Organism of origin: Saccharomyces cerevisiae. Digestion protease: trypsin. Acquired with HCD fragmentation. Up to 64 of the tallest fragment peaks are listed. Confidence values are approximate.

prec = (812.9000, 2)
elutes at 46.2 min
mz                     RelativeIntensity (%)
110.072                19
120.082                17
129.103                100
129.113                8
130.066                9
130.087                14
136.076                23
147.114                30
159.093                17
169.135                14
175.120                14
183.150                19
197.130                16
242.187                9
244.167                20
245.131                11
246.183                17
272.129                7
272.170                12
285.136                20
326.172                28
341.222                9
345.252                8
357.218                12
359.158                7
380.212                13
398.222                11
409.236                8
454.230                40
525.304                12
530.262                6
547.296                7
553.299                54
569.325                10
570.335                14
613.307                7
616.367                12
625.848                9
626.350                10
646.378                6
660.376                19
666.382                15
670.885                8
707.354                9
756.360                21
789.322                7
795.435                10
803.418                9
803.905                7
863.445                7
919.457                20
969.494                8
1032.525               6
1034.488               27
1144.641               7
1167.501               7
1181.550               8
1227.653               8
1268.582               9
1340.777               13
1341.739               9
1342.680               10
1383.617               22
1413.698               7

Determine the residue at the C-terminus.
It is lysine (K).

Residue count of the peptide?
Peptide length = 14 residues.

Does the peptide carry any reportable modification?
Modified: yes (deamidation on N6).

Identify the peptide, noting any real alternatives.
IKDSFN[+0.9840]GSDWEVVK
Certainty: 0.99

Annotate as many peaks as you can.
{"Imm-F": 120.082, "y1-H2O": 129.103, "y1-NH3": 130.087, "y1": 147.114, "Imm-W": 159.093, "b2": 242.187, "y2": 246.183, "y3": 345.252, "b3": 357.218, "y5": 660.376, "y13(2+)": 756.360, "y8": 919.457, "y9": 1034.488, "y10": 1181.550, "y11": 1268.582, "y12": 1383.617}

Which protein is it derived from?
Small ribosomal subunit protein mS42 (RSM26, P47141), residues 123 to 136.

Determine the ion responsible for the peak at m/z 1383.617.
m/z 1383.617 is labelled y12, which refers to the last 12 residues (DSFNGSDWEVVK), charge 1+.